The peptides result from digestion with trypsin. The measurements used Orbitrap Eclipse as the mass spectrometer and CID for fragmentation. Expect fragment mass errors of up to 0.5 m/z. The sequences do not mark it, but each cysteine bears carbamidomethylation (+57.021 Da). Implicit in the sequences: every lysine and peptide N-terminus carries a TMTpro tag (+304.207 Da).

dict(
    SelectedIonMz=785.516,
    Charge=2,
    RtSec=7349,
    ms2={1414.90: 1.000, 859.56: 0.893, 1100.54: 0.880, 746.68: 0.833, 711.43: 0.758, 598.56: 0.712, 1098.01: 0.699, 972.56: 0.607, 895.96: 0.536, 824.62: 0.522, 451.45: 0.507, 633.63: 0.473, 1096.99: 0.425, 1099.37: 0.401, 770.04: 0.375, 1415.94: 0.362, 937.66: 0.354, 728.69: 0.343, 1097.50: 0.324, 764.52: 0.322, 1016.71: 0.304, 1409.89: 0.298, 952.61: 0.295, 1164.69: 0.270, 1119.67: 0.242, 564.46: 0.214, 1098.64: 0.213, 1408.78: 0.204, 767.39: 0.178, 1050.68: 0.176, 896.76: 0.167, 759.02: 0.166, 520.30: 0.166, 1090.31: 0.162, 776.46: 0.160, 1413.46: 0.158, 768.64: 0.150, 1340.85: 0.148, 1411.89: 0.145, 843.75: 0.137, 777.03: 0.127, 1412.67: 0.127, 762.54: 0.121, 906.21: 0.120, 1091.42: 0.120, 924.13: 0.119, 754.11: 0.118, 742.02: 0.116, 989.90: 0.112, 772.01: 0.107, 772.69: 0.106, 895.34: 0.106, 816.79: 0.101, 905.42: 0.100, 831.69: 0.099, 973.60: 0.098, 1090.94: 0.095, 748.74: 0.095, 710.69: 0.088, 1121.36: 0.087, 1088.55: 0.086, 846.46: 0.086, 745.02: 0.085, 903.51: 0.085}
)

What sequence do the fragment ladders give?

Precursor (2+) at m/z 785.516: neutral mass 1569.017 Da.

Series: y; read from: C-terminus; start: water plus a proton (19.018):
y1 451.45: +432.43 = K(+304.21)
y2 598.56: +147.11 = F
y3 711.43: +112.87 = L/I
y4 824.62: +113.19 = L/I
y5 937.66: +113.04 = L/I
y6 1050.68: +113.02 = L/I
y7 1164.69: +114.01 = N
Mass difference, last y ion to MH+: 405.33 = T with the terminal +304.21

b series read N-terminus first; origin at a proton (1.007):
b2 520.30: +519.29 = a gap consistent with N + T, or Q + S, after taking off the terminal +304.21
b3 633.63: +113.33 = L/I
b4 746.68: +113.05 = L/I
b5 859.56: +112.88 = L/I
b6 972.56: +113.00 = L/I
b7 1119.67: +147.11 = F
From the last b ion to the whole peptide (MH+, less water): 432.34 = K(+304.21)

Match = TNLLILFK, mass (calc.) = 1569.015 Da. The steps do not tell L from I, so the letters chosen there are not shown by the ladders.

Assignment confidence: 0.99
Identified fragments:
451.45  y1
520.30  b2
598.56  y2
633.63  b3
711.43  y3
746.68  b4
776.46  prec-H2O²⁺
824.62  y4
859.56  b5
937.66  y5
972.56  b6
973.60  b6 iso1
1050.68  y6
1119.67  b7
1164.69  y7